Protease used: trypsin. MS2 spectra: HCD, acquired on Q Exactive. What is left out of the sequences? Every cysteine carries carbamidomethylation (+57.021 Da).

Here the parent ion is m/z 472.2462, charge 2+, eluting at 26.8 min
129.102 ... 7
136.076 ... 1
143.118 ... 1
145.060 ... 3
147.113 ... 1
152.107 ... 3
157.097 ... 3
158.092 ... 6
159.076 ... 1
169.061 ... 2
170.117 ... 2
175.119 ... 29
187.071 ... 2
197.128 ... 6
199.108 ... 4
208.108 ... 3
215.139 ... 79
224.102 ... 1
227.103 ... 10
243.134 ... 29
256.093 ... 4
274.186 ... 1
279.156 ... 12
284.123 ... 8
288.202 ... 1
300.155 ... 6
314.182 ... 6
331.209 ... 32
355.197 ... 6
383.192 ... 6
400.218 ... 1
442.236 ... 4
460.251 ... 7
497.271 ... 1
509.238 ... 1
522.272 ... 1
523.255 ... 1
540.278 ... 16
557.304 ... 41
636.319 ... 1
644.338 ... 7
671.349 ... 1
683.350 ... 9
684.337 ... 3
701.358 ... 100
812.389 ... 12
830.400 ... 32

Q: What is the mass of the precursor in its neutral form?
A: Using (m/z − 1.00728) × 2, the mass is 942.478 Da.

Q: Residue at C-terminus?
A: Arginine, i.e. R.

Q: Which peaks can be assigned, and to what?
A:
- y1, 175.119
- y2, 274.186
- y3, 331.209
- y4, 460.251
- y5, 557.304
- y5 2+, 279.156
- y6, 644.338
- y7, 701.358
- y8, 830.400
- b2, 243.134
- b3, 300.155
- y1-NH3, 158.092
- y3-NH3, 314.182
- y4-H2O, 442.236
- y5-NH3, 540.278
- y7-H2O, 683.350
- y7-NH3, 684.337
- y8-H2O, 812.389
- a2, 215.139
- internal GV-CO, 129.102
- internal GS, 145.060
- internal GV, 157.097
- internal EG-CO, 159.076
- internal EG-H2O, 169.061
- internal EG, 187.071
- internal PE-CO, 199.108
- internal PE, 227.103
- internal PEG, 284.123
- internal PEGV, 383.192

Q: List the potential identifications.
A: LEGSPEGVR
Confidence: very high, 99%

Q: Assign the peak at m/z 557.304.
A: The m/z 557.304 peak is y5, meaning the last 5 residues (PEGVR), charge 1+.

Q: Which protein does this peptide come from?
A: Large ribosomal subunit protein bL25 (rplY, Q73N16), residues 109 to 117.